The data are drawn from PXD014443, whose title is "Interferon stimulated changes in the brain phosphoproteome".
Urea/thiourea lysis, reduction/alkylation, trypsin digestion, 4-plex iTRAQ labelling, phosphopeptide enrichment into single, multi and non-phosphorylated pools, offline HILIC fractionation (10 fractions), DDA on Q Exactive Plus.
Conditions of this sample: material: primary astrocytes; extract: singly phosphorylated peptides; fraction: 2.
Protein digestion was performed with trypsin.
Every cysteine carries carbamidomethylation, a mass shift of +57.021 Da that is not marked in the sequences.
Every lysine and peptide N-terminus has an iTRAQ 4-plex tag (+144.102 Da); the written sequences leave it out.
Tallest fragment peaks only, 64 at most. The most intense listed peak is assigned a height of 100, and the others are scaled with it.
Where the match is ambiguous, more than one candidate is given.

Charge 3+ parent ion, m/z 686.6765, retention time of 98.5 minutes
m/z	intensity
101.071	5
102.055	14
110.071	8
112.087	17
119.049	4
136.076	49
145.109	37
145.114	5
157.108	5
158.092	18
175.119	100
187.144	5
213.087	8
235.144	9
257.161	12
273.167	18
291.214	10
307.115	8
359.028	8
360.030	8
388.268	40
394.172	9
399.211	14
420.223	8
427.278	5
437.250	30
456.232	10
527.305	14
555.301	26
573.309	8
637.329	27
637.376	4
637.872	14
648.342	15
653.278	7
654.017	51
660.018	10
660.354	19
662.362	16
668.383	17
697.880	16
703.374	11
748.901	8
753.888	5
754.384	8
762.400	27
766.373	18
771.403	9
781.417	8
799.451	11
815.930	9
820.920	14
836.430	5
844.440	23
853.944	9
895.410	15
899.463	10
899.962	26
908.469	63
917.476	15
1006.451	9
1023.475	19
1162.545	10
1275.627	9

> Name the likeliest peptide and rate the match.
* QGS[Phospho]GVILRQEEAEYVR: firm, 99%

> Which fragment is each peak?
101.071	Imm-Q
102.055	Imm-E
112.087	Imm-R-17
136.076	Imm-Y
145.109	cleaved tag
157.108	y1-18
158.092	y1-17
175.119	y1
257.161	y2-17
273.167	b1
399.211	b3-98
420.223	y3-17
437.250	y3
456.232	b4-98
555.301	b5-98
637.329	y5
653.278	b5
654.017	parent-98(3+)
662.362	b11-98(2+)
668.383	b6-98
697.880	b12-98(2+)
703.374	y11(2+)
762.400	b13-98(2+)
781.417	y13(2+)
815.930	y14-98(2+)
844.440	y15-98(2+)
895.410	y7
1006.451	y8-17
1023.475	y8
1162.545	y9-17
1275.627	b10-17

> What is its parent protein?
Adapter molecule crk (Crk, Q64010), residues 123 to 138.